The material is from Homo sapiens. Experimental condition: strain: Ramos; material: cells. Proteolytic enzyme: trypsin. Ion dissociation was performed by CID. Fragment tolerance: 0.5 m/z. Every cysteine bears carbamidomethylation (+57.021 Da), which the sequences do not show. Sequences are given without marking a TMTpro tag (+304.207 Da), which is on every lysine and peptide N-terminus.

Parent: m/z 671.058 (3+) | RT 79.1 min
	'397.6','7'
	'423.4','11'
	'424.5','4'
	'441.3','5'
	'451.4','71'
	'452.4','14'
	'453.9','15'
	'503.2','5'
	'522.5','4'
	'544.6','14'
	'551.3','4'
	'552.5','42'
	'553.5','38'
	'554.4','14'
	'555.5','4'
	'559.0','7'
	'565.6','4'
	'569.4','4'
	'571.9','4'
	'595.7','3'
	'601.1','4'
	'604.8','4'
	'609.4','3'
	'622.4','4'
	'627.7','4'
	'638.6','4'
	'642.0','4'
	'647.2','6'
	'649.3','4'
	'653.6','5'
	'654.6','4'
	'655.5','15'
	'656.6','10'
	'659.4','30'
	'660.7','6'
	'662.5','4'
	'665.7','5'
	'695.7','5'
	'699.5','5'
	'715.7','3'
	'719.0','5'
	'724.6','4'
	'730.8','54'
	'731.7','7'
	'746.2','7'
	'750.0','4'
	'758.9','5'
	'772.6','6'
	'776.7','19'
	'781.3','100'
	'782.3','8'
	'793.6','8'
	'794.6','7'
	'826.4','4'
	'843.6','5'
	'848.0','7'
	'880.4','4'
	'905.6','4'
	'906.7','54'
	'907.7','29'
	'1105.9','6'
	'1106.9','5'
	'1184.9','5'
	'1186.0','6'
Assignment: DSSQAIPITELTK (high, 99%)
Modified residues: only the fixed ones; Molecular formula: C76[13C]14H153N17[15N]4O29; Bonds covered: 5 of 12; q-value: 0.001; Precursor neutral mass: 2010.152 Da; Stretches of unproven order: D1-A5, P7-I8, T9-L11
Ion assignments:
b12^2	781.3
y1	451.4
b11^2	730.8
b6	906.7
y2	552.5
b6 isotope	907.7
b6^2	453.9
y7-18^2	544.6
y1 isotope	452.4
b5	793.6
b8^2	559.0
y7	1105.9
y7 isotope	1106.9